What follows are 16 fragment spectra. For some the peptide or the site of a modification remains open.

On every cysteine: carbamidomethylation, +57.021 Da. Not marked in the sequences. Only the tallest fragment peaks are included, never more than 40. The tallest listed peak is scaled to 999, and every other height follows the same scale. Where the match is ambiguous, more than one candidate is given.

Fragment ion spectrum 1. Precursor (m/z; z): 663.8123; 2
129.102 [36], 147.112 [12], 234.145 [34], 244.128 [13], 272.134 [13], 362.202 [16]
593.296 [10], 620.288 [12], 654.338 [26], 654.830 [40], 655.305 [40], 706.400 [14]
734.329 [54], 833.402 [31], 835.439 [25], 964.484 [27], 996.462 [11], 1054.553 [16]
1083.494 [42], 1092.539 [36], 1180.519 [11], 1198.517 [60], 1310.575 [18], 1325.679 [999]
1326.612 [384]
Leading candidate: KDSEPGSSASFSK
Certainty: 90%
Also possible: n/a
Molecular formula: C55H87N15O23; Protein match: mRNA-capping enzyme (Rngtt, O55236); Species: Mus musculus
What each peak is: 129.102 = y1-H2O | 147.112 = y1 | 234.145 = y2 | 244.128 = b2 | 655.305 = p-NH3^2 | 996.462 = y10 | 1083.494 = y11 | 1180.519 = b12 | 1198.517 = y12 | 1326.612 = p

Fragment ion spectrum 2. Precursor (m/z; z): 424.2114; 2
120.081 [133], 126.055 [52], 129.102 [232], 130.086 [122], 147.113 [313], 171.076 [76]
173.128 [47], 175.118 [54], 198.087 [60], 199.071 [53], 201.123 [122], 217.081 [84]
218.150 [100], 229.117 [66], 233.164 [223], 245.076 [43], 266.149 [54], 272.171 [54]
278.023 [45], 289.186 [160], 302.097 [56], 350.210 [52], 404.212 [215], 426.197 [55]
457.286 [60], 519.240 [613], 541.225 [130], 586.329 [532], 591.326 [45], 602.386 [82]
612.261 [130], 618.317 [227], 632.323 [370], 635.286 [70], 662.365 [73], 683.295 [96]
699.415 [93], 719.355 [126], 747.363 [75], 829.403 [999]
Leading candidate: QSLDDAAK
Certainty: 99%
Also possible: n/a
Molecular formula: C34H58N10O15; Protein match: Desmoplakin (Dsp, E9Q557); Species: Mus musculus
What each peak is: 129.102 = y1-H2O | 130.086 = y1-NH3 | 147.113 = y1 | 198.087 = b2-H2O | 199.071 = b2-NH3 | 201.123 = y2-NH3 | 218.150 = y2 | 229.117 = internal LD | 289.186 = y3 | 302.097 = internal DDA | 404.212 = y4 | 426.197 = b4-H2O | 519.240 = y5 | 541.225 = b5-H2O | 612.261 = b6-H2O | 632.323 = y6 | 683.295 = b7-H2O | 719.355 = y7

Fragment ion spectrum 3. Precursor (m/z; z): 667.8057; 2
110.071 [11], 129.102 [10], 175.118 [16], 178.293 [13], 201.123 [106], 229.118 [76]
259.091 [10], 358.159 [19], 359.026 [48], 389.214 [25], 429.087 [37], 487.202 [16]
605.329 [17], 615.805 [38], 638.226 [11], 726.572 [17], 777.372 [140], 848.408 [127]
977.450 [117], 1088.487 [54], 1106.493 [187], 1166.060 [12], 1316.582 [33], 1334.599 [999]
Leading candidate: DLEEAGDSGADKK
Certainty: 90%
Also possible: n/a
Molecular formula: C53H87N15O25; Protein match: Golgi-specific brefeldin A-resistance guanine nucleotide exchange factor 1 (Gbf1, Q6DFZ1); Species: Mus musculus
What each peak is: 129.102 = y1-H2O | 201.123 = a2 | 229.118 = b2 | 259.091 = internal EE | 358.159 = b3 | 487.202 = b4 | 605.329 = y6 | 777.372 = y8 | 848.408 = y9 | 977.450 = y10 | 1088.487 = y11-H2O | 1106.493 = y11 | 1334.599 = p

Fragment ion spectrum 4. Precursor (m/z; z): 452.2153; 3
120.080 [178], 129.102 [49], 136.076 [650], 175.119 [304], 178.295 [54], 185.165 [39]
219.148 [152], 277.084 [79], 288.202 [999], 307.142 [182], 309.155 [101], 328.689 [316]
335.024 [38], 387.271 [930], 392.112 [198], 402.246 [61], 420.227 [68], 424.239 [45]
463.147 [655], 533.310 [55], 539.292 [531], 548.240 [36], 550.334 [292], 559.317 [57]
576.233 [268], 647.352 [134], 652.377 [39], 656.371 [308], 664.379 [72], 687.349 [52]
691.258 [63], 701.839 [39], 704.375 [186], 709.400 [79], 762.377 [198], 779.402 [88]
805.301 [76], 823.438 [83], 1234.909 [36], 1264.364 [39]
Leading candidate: M[Oxidation]EDALDNYVIR
Certainty: 99%
Also possible: n/a
Molecular formula: C57H91N15O21S; Protein match: Propionyl-CoA carboxylase alpha chain, mitochondrial (Pcca, Q91ZA3); Species: Mus musculus
What each peak is: 136.076 = Y immonium | 175.119 = y1 | 277.084 = b2 | 288.202 = y2 | 387.271 = y3 | 392.112 = b3 | 463.147 = b4 | 533.310 = y4-NH3 | 548.240 = a5 | 550.334 = y4 | 576.233 = b5 | 647.352 = y5-NH3 | 664.379 = y5 | 691.258 = b6 | 762.377 = y6-NH3 | 779.402 = y6 | 805.301 = b7

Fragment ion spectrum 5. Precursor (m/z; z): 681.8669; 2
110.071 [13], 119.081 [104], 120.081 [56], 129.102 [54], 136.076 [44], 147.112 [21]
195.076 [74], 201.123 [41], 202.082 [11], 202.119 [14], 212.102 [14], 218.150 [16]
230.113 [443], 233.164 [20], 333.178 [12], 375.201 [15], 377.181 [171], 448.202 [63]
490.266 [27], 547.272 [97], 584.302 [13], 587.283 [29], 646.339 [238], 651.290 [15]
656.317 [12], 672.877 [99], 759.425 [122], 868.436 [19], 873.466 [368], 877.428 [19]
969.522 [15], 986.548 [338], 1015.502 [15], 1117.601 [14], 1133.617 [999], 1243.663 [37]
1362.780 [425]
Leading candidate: TQFLNIVVDDAK
Certainty: 99%
Also possible: n/a
Molecular formula: C61H99N15O20; Protein match: Interferon gamma inducible protein 47 (Ifi47, Q99M59); Species: Mus musculus
What each peak is: 120.081 = F immonium | 129.102 = y1-H2O | 147.112 = y1 | 201.123 = y2-NH3 | 202.119 = a2 | 212.102 = b2-H2O | 218.150 = y2 | 230.113 = b2 | 333.178 = y3 | 375.201 = internal FLN | 377.181 = b3 | 448.202 = y4 | 490.266 = b4 | 547.272 = y5 | 587.283 = b5-NH3 | 646.339 = y6 | 759.425 = y7 | 873.466 = y8 | 969.522 = y9-NH3 | 986.548 = y9 | 1133.617 = y10 | 1243.663 = y11-H2O

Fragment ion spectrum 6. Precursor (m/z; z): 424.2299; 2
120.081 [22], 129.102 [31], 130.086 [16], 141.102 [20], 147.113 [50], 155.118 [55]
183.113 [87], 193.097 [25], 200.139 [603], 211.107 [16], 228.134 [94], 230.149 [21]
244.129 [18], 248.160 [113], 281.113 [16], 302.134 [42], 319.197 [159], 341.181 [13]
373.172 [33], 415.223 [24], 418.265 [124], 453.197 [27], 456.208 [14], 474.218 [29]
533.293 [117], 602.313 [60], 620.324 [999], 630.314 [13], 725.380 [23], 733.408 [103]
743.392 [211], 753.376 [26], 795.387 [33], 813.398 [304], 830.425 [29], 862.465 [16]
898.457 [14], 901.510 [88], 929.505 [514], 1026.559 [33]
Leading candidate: NLSDVATK
Certainty: 99%
Also possible: n/a
Molecular formula: C35H62N10O14; Protein match: Junction plakoglobin (Jup, Q02257); Species: Mus musculus
What each peak is: 129.102 = y1-H2O | 130.086 = y1-NH3 | 147.113 = y1 | 200.139 = a2 | 211.107 = b2-NH3 | 228.134 = b2 | 230.149 = y2-H2O | 248.160 = y2 | 302.134 = internal SDV | 319.197 = y3 | 373.172 = internal SDVA | 415.223 = p-H2O^2 | 418.265 = y4 | 533.293 = y5 | 602.313 = y6-H2O | 620.324 = y6 | 733.408 = y7

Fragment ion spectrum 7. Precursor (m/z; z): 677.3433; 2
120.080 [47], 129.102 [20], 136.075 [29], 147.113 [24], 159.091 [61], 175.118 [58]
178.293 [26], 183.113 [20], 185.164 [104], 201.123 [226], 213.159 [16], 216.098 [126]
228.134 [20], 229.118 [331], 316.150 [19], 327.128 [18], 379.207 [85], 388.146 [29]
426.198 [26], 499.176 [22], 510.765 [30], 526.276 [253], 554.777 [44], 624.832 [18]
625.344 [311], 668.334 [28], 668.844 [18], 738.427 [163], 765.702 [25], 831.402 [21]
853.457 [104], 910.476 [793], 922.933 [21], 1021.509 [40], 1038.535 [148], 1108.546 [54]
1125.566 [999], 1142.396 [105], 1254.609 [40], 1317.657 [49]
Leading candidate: VESQGDIVFGFR
Certainty: 99%
Also possible: n/a
Molecular formula: C61H92N16O19; Protein match: Tumor necrosis factor receptor superfamily member 18 (Tnfrsf18, O35714); Species: Mus musculus
What each peak is: 120.080 = F immonium | 175.118 = y1 | 185.164 = internal IV-CO | 201.123 = a2 | 213.159 = internal IV | 216.098 = internal SQ | 229.118 = b2 | 316.150 = b3 | 379.207 = y3 | 388.146 = internal SQGD | 426.198 = b4-H2O | 510.765 = y9-H2O^2 | 526.276 = y4 | 554.777 = y10-NH3^2 | 625.344 = y5 | 668.334 = p-H2O^2 | 738.427 = y6 | 853.457 = y7 | 910.476 = y8 | 1021.509 = y9-NH3 | 1038.535 = y9 | 1108.546 = y10-NH3 | 1125.566 = y10 | 1254.609 = y11

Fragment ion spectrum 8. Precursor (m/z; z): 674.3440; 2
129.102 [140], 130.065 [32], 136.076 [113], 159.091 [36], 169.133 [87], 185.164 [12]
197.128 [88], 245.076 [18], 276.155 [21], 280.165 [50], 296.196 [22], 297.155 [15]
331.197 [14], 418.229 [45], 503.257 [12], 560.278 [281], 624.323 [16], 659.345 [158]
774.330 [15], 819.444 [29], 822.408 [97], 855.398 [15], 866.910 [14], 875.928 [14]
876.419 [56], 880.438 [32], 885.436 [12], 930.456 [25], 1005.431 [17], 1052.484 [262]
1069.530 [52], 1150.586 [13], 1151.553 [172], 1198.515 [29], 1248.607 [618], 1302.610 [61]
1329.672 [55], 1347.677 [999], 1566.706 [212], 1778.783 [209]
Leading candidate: VPVGDSFLDSPSK
Certainty: 99%
Also possible: n/a
Molecular formula: C60H94N14O21; Protein match: Supervillin (Svil, Q8K4L3); Species: Mus musculus
What each peak is: 129.102 = y1-H2O | 169.133 = a2 | 197.128 = b2 | 296.196 = b3 | 331.197 = y3 | 418.229 = y4 | 880.438 = y8 | 930.456 = b9 | 1052.484 = y10 | 1151.553 = y11 | 1248.607 = y12 | 1347.677 = p

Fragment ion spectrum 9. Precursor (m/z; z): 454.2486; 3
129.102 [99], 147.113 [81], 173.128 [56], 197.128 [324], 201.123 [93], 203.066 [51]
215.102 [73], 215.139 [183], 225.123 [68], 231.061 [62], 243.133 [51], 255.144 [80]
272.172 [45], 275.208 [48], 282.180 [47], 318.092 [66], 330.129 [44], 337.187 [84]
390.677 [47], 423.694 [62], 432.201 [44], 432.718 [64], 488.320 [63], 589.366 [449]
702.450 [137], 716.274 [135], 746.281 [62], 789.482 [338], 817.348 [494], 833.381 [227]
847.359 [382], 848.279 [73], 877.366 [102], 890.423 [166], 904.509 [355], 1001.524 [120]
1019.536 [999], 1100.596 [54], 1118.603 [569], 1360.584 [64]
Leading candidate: ELVDDSITNVKK
Certainty: 99%
Also possible: n/a
Molecular formula: C58H101N15O22; Protein match: Protein-L-isoaspartate(D-aspartate) O-methyltransferase (Pcmt1, P23506); Species: Mus musculus
What each peak is: 129.102 = y1-H2O | 147.113 = y1 | 173.128 = internal SI-CO | 201.123 = internal SI | 203.066 = internal DS | 215.102 = internal VD | 215.139 = a2 | 225.123 = b2-H2O | 231.061 = internal DD | 243.133 = b2 | 275.208 = y2 | 318.092 = internal DDS | 330.129 = internal VDD | 488.320 = y4 | 589.366 = y5 | 702.450 = y6 | 789.482 = y7 | 904.509 = y8 | 1001.524 = y9-H2O | 1019.536 = y9 | 1100.596 = y10-H2O | 1118.603 = y10

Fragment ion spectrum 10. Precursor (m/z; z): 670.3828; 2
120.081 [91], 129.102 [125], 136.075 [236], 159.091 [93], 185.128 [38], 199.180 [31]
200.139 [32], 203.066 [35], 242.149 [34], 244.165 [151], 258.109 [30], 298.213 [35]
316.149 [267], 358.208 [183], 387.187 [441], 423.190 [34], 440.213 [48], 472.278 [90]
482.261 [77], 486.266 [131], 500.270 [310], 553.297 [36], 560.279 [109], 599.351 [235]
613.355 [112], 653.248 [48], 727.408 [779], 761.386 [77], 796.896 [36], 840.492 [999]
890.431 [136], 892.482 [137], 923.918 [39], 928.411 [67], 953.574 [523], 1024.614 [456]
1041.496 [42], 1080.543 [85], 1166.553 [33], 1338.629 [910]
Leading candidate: GTLDLLPKEPTR
Certainty: 90%
Also possible: n/a
Molecular formula: C59H102N16O19; Protein match: Alpha-protein kinase 2 (Alpk2, Q91ZB0); Species: Mus musculus
What each peak is: 244.165 = a3 | 387.187 = b4 | 472.278 = a5 | 482.261 = b5-H2O | 500.270 = b5 | 553.297 = internal PKEPT | 613.355 = b6 | 727.408 = y6 | 840.492 = y7 | 953.574 = y8

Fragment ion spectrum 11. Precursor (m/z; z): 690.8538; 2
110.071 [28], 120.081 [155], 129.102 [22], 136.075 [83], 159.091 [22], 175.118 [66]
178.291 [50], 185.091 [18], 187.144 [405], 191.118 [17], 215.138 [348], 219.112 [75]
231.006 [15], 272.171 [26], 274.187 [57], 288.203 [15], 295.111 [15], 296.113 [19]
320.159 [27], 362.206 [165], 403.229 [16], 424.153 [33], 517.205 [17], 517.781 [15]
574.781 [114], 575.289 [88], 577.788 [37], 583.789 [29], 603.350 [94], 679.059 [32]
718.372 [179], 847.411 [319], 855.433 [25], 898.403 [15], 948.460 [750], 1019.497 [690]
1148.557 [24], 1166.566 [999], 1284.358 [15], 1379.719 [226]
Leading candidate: TLFATEDSLEVR
Certainty: 99%
Also possible: n/a
Molecular formula: C60H97N15O22; Protein match: Unconventional myosin-Ic (Myo1c, Q9WTI7); Species: Mus musculus
What each peak is: 120.081 = F immonium | 175.118 = y1 | 187.144 = a2 | 191.118 = internal FA-CO | 215.138 = b2 | 219.112 = internal FA | 274.187 = y2 | 320.159 = internal FAT | 362.206 = b3 | 403.229 = y3 | 574.781 = y10-H2O^2 | 583.789 = y10^2 | 603.350 = y5 | 718.372 = y6 | 847.411 = y7 | 948.460 = y8 | 1019.497 = y9 | 1148.557 = y10-H2O | 1166.566 = y10

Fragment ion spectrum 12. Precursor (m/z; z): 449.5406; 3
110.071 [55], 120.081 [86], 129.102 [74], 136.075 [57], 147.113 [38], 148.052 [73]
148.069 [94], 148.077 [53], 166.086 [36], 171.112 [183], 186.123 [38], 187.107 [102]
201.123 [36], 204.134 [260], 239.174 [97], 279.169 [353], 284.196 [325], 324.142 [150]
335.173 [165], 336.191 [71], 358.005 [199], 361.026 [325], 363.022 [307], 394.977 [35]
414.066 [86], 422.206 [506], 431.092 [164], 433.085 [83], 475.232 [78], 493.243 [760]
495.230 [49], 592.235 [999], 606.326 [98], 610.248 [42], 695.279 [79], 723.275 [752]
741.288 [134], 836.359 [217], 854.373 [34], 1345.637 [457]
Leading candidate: EDLHDMLASMGK
Certainty: 99%
Also possible: n/a
Molecular formula: C55H91N15O20S2
What each peak is: 110.071 = H immonium | 129.102 = y1-H2O | 147.113 = y1 | 186.123 = y2-H2O | 187.107 = y2-NH3 | 204.134 = y2 | 335.173 = y3 | 422.206 = y4 | 475.232 = y5-H2O | 493.243 = y5 | 592.235 = b5-H2O | 606.326 = y6 | 610.248 = b5 | 723.275 = b6-H2O | 741.288 = b6 | 836.359 = b7-H2O | 854.373 = b7

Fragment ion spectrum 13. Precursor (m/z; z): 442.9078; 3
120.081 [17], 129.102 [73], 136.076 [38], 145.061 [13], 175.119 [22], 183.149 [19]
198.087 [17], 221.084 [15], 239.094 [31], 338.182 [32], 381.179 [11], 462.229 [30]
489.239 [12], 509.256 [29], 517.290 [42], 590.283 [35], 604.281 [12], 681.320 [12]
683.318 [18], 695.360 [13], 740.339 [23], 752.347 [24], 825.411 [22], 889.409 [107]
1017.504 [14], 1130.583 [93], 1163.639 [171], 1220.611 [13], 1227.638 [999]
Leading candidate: VPLKHELEM[Oxidation]SK
Certainty: 99%
Also possible: n/a
Molecular formula: C58H99N15O18S
What each peak is: 129.102 = y1-H2O | 381.179 = y3 | 509.256 = y8^2 | 752.347 = y6 | 825.411 = y7-CH4SO | 889.409 = y7 | 1017.504 = y8 | 1130.583 = y9 | 1163.639 = y10-CH4SO | 1227.638 = y10

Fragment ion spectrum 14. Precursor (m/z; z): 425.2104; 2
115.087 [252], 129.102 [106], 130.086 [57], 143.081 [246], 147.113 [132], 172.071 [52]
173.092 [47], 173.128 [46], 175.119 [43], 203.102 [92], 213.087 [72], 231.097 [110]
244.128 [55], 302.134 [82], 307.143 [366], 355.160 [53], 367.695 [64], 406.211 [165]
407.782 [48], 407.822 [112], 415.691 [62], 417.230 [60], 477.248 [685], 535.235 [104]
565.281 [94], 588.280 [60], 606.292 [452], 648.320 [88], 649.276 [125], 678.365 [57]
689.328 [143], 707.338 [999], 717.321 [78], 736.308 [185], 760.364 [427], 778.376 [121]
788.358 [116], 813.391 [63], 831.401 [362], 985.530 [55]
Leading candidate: AATEAVCK
Certainty: 99%
Also possible: n/a
Molecular formula: C34H60N10O13S; Protein match: T-cell differentiation antigen CD6 (Cd6, Q61003); Species: Mus musculus
What each peak is: 115.087 = a2 | 129.102 = y1-H2O | 130.086 = y1-NH3 | 143.081 = b2 | 147.113 = y1 | 173.092 = internal AT | 203.102 = internal TE-CO | 213.087 = internal TE-H2O | 231.097 = internal TE | 244.128 = b3 | 302.134 = internal ATE | 307.143 = y2 | 355.160 = b4-H2O | 406.211 = y3 | 477.248 = y4 | 588.280 = y5-H2O | 606.292 = y5 | 689.328 = y6-H2O | 707.338 = y6 | 760.364 = y7-H2O | 778.376 = y7

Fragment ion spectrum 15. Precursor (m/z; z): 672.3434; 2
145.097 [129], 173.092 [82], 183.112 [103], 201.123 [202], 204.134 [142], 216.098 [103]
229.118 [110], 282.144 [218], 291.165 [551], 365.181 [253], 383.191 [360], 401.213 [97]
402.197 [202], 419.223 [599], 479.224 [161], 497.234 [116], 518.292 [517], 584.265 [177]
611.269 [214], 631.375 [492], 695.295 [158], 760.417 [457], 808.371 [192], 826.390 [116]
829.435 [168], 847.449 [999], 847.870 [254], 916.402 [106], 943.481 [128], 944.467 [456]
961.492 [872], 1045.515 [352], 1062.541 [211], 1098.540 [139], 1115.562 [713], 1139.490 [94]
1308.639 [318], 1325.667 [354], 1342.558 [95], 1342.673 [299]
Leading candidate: EVAPETEVATAAR
Certainty: 60%
Also possible: other (confidence 40%)
What each peak is: 201.123 = a2 | 229.118 = b2 | 282.144 = b3-H2O | 401.213 = y4-NH3 | 1098.540 = b11 | 1115.562 = y11

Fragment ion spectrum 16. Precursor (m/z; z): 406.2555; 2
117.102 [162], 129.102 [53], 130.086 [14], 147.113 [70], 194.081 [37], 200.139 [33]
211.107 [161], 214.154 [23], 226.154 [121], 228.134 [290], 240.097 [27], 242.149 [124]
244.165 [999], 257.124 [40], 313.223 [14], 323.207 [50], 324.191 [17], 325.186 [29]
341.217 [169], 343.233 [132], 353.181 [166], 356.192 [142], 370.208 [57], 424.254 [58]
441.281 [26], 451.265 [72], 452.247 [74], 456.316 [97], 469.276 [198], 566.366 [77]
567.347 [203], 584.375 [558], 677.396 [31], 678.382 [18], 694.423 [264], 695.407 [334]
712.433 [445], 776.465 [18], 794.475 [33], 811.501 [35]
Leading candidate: VQQLVPK
Certainty: 99%
Also possible: n/a
Molecular formula: C37H66N10O10; Protein match: Alpha-actinin-4 (Actn4, P57780); Species: Mus musculus
What each peak is: 129.102 = y1-H2O | 130.086 = y1-NH3 | 147.113 = y1 | 200.139 = a2 | 211.107 = b2-NH3 | 214.154 = internal QL-CO | 226.154 = y2-H2O | 228.134 = b2 | 242.149 = internal QL | 244.165 = y2 | 257.124 = internal QQ | 341.217 = internal QLV | 343.233 = y3 | 356.192 = b3 | 370.208 = internal QQL | 441.281 = a4 | 451.265 = b4-H2O | 452.247 = b4-NH3 | 456.316 = y4 | 469.276 = b4 | 567.347 = y5-NH3 | 584.375 = y5 | 695.407 = y6-NH3 | 712.433 = y6 | 811.501 = p

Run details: The sample under study is from Mus musculus. The study identifies proteins interacting with the coinhibitory receptor PD-1 in primary mouse CD4+ effector T cells by affinity purification of endogenously Twin-Strep-tagged PD-1 followed by mass spectrometry. Cells from PD-1-OST knock-in mice and from wild-type control mice were left unstimulated or treated with pervanadate for 2, 5 or 15 min, in three independent biological replicates. Short-term expanded CD4+ T cells were lysed in n-dodecyl-β-maltoside buffer. Affinity purification was on Strep-Tactin beads with D-biotin elution, then tryptic digestion. Analysis was on an Orbitrap Fusion Lumos using DDA HCD for the spectral library and SWATH-MS for quantification. Digestion: trypsin. Instrument of acquisition: Orbitrap Fusion Lumos. Peaks come from MaxQuant's processed lists, in which most multiply charged fragments are given as 1+.